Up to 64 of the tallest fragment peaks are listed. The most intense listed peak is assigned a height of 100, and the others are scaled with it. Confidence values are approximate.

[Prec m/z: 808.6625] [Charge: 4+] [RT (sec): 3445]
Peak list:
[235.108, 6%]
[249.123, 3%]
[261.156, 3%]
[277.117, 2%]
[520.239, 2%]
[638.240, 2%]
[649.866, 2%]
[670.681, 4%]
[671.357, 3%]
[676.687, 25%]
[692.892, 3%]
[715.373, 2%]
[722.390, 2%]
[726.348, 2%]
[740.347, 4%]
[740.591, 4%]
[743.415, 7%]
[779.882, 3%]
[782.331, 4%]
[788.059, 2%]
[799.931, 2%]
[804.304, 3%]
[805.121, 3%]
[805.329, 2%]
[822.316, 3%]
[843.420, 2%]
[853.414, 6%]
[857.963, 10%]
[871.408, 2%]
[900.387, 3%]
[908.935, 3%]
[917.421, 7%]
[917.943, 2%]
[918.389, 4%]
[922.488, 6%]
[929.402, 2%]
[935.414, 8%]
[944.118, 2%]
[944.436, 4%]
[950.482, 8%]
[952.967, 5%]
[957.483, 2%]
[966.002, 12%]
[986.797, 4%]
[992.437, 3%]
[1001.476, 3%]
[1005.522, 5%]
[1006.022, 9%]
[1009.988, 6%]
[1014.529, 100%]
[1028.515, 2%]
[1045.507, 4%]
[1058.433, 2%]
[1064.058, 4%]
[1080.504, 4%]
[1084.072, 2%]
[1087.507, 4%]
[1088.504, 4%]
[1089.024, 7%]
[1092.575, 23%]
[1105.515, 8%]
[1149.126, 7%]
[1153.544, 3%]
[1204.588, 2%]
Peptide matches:
1) SFNSDSPSIIGVPSETQTSPVERYPGRPVK 90%
Elemental formula: C141H223N39O48
Precursor mass error: +0.0 ppm
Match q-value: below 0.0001
From protein: Uncharacterized protein KIAA1958 homolog (Q8C4P0)
Organism: Mus musculus
Peak identities:
235.108	b2+
638.240	b6+
676.687	y18+++
692.892	y12++
743.415	y13++
804.304	b8-H2O+
822.316	b8+
857.963	y15++
918.389	b9-NH3+
922.488	y16++
935.414	b9+
957.483	y17-NH3++
966.002	y17++
1005.522	y18-H2O++
1006.022	y18-NH3++
1014.529	y18++
1064.058	y19++
1084.072	y20-NH3++
1087.507	b11-H2O+
1088.504	b11-NH3+
1092.575	y20++
1105.515	b11+
1149.126	y21++
1204.588	b12+

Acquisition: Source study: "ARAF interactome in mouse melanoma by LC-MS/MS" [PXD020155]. Organism of origin: Mus musculus. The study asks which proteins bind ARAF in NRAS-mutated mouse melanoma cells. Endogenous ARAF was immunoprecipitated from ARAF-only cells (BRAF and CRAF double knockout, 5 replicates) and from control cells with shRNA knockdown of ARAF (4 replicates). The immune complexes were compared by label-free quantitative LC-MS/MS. Experimental condition: strain: NRAS-mutated mouse melanoma cells; material: cultured melanoma cells; medium: HAM F-12 with 10% fetal bovine serum; extract: anti-ARAF immunoprecipitation, on-bead tryptic digest. Peptides were generated by digestion with trypsin. Peptides were fragmented with HCD and the spectra were recorded on Q Exactive HF-X.